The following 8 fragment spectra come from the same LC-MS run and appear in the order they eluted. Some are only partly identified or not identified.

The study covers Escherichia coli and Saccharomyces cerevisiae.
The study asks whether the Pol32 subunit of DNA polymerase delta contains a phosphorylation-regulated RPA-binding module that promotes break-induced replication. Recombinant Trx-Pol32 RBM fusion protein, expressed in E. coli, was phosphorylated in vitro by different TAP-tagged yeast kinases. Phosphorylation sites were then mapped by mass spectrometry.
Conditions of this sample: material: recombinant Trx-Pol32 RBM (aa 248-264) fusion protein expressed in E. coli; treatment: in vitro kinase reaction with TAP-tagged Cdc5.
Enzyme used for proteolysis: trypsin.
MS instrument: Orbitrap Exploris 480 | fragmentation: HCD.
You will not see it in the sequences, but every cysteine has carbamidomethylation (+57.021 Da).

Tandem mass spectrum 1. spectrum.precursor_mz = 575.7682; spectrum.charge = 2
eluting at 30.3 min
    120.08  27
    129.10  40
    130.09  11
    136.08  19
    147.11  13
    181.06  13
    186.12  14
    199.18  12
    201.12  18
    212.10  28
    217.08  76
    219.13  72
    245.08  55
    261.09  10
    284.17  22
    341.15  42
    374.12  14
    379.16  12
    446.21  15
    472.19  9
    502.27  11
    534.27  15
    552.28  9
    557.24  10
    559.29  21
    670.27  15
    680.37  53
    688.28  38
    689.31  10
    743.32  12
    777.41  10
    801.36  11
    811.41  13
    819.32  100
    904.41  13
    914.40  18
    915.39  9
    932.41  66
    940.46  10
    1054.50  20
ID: DEEGKEMILS
Conf.: almost certain
Formula: C47H79N11O20S | Backbone bonds with an ion: 5 of 9 | Protein's organism: Escherichia coli
Matched peaks: 819.32 is b7, 217.08 is a2, 219.13 is y2, 932.41 is b8, 245.08 is b2, 688.28 is b6, 201.12 is y2-H2O, 914.40 is b8-H2O, 446.21 is int GKEM, 670.27 is b6-H2O, 374.12 is b3, 186.12 is int GK, 904.41 is a8, 502.27 is int KEMI, 777.41 is y7, 261.09 is int EM, 915.39 is b8-NH3

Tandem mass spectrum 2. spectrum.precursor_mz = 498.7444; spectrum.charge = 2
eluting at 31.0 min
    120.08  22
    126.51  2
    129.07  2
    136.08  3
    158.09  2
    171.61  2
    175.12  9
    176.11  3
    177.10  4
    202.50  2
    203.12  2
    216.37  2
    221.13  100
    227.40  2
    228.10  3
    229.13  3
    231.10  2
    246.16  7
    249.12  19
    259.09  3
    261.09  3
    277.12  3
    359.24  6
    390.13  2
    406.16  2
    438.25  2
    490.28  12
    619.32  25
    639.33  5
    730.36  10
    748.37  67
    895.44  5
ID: TFEEMIAR
Conf.: almost certain
Formula: C43H69N11O14S | Backbone bonds with an ion: 7 of 7 | Protein's organism: Escherichia coli
Matched peaks: 221.13 is a2, 748.37 is y6, 619.32 is y5, 120.08 is F immonium, 249.12 is b2, 490.28 is y4, 730.36 is y6-H2O, 175.12 is y1, 246.16 is y2, 359.24 is y3, 895.44 is y7, 229.13 is y2-NH3, 259.09 is int EE, 261.09 is int EM, 277.12 is int FE, 158.09 is y1-NH3, 390.13 is int EEM, 231.10 is int EE-CO, 406.16 is int FEE

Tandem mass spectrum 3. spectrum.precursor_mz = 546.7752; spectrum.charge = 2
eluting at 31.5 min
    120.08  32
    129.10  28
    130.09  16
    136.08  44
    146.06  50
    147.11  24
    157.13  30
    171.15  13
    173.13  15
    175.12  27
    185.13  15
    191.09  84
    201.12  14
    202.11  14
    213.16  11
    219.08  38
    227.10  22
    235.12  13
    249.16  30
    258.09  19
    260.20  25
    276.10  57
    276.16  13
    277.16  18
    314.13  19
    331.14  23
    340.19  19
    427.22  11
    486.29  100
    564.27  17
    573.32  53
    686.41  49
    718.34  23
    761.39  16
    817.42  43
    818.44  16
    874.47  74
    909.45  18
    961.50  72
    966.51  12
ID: MSGMLSPELK
Conf.: almost certain
Formula: C46H81N11O15S2 | Backbone bonds with an ion: 8 of 9 | Protein's organism: Escherichia coli
Matched peaks: 486.29 is y4, 191.09 is a2, 874.47 is y8, 961.50 is y9, 276.10 is b3, 573.32 is y5, 686.41 is y6, 219.08 is b2, 129.10 is y1-H2O, 260.20 is y2, 147.11 is y1, 227.10 is int PE, 258.09 is b3-H2O, 314.13 is int SPE, 340.19 is int PEL, 130.09 is y1-NH3, 173.13 is int LS-CO, 201.12 is int LS, 427.22 is int LSPE

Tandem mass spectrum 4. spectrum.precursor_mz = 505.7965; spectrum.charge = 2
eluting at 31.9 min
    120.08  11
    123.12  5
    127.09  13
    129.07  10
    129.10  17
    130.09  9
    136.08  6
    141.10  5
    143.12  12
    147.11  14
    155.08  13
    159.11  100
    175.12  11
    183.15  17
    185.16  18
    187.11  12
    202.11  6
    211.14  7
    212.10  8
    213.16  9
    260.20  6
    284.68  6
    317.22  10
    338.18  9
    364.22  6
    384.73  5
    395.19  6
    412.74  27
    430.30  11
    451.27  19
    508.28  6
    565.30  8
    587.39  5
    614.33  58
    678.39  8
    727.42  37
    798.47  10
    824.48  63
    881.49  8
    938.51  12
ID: SVDT(-h2o)PVIGLK
Conf.: about even
Lower-ranked matches: SVD(-h2o)TPVIGLK, about even
Positional isomers that this scan does not fully resolve.
Protein's organism: Escherichia coli
Matched peaks (best match): 159.11 is a2, 824.48 is y8, 185.16 is int VI-CO, 129.10 is y1-H2O, 147.11 is y1, 187.11 is b2, 430.30 is y4, 317.22 is y3, 213.16 is int VI, 130.09 is y1-NH3, 260.20 is y2, 395.19 is int VDT(-h2o)P

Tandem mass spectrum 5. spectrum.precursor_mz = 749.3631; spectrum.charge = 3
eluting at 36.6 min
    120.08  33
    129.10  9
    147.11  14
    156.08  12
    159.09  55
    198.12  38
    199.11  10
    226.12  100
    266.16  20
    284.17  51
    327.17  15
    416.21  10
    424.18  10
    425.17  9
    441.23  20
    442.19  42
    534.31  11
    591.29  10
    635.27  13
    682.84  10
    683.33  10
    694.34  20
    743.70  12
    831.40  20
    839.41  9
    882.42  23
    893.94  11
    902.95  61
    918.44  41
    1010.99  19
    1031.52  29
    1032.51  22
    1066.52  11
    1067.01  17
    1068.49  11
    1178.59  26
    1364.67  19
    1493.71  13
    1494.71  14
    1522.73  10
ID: PQTDPTLEWFLSHCHIHK
Conf.: almost certain
Formula: C102H148N28O28S | Backbone bonds with an ion: 13 of 17 | Protein's organism: Escherichia coli
Matched peaks: 226.12 is b2, 902.95 is y14++, 159.09 is W immonium, 284.17 is y2, 442.19 is b4, 918.44 is y7, 198.12 is a2, 120.08 is F immonium, 1031.52 is y8, 1178.59 is y9, 882.42 is b8, 694.34 is y5, 266.16 is y2-H2O, 831.40 is y6, 441.23 is int PTLE, 1364.67 is y10, 1010.99 is y16++, 327.17 is b3, 147.11 is y1, 1494.71 is y11 M+1, 1493.71 is y11, 893.94 is y14-H2O++, 534.31 is y4, 1068.49 is b9, 682.84 is y10++, 424.18 is b4-H2O, 416.21 is y6++, 199.11 is int PT, 129.10 is y1-H2O, 425.17 is b4-NH3

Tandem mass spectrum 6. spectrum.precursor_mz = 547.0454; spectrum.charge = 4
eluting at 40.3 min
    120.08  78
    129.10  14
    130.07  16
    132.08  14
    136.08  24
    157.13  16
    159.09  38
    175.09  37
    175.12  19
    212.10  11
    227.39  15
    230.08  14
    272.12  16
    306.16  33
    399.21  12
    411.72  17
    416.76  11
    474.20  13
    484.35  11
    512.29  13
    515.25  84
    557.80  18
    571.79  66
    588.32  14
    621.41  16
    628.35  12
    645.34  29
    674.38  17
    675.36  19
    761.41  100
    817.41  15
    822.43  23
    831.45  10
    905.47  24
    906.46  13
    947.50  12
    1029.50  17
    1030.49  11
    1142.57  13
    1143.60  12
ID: ALMHHPDINLILATGGPGMVK
Conf.: highly likely
Formula: C97H161N27O26S2 | Backbone bonds with an ion: 6 of 20 | Protein's organism: Escherichia coli
Matched peaks: 515.25 is b9++, 571.79 is b10++, 645.34 is y7, 1029.50 is b9, 157.13 is a2, 817.41 is y9, 129.10 is y1-H2O, 588.32 is y6, 1142.57 is b10, 628.35 is b11++, 212.10 is int GGP

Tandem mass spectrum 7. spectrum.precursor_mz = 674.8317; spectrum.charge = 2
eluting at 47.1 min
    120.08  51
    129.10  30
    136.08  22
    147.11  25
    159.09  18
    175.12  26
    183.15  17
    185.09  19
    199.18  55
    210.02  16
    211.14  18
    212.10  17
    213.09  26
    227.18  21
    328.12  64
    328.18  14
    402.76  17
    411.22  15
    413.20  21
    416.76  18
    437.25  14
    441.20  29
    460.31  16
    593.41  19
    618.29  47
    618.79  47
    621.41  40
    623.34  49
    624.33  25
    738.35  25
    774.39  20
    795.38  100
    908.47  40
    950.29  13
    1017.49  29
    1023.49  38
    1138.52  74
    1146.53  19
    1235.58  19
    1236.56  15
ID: LPDDIGDWYVR
Conf.: almost certain
Formula: C62H89N15O19 | Backbone bonds with an ion: 8 of 10 | Protein's organism: Escherichia coli
Matched peaks: 795.38 is y6, 1138.52 is y9, 328.12 is int PDD, 618.79 is y10++ M+1, 618.29 is y10++, 908.47 is y7, 1023.49 is y8, 441.20 is b4, 175.12 is y1, 213.09 is int PD, 738.35 is y5, 136.08 is Y immonium, 413.20 is a4, 1235.58 is y10, 185.09 is int PD-CO, 211.14 is b2, 159.09 is W immonium, 183.15 is a2, 437.25 is y3

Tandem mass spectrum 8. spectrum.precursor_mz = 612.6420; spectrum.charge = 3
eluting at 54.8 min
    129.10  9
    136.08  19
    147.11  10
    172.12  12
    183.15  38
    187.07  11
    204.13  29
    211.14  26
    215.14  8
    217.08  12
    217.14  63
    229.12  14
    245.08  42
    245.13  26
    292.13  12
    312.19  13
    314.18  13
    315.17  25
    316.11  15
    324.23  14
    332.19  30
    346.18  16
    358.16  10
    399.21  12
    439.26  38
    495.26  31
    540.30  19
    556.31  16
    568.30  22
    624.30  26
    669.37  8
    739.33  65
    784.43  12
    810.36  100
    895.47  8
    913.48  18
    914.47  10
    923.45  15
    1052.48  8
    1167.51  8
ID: MITPILDEIADEYQGK
Conf.: more likely than not
Matched peaks: 810.36 is y7, 739.33 is y6, 217.14 is a2, 245.08 is int DE, 439.26 is int PILD, 183.15 is int PI-CO, 495.26 is y4, 332.19 is y3, 204.13 is y2, 245.13 is b2, 624.30 is y5, 211.14 is int PI, 315.17 is y3-NH3, 568.30 is int PILDE, 136.08 is Y immonium, 913.48 is b8, 346.18 is b3, 556.31 is b5, 316.11 is int ADE, 923.45 is y8, 324.23 is int PIL, 229.12 is int LD, 312.19 is int ITP, 314.18 is y3-H2O, 217.08 is int DE-CO, 784.43 is b7, 292.13 is int YQ, 187.07 is int AD, 358.16 is int LDE, 147.11 is y1, 129.10 is y1-H2O, 1052.48 is y9, 215.14 is int IT, 1167.51 is y10, 895.47 is b8-H2O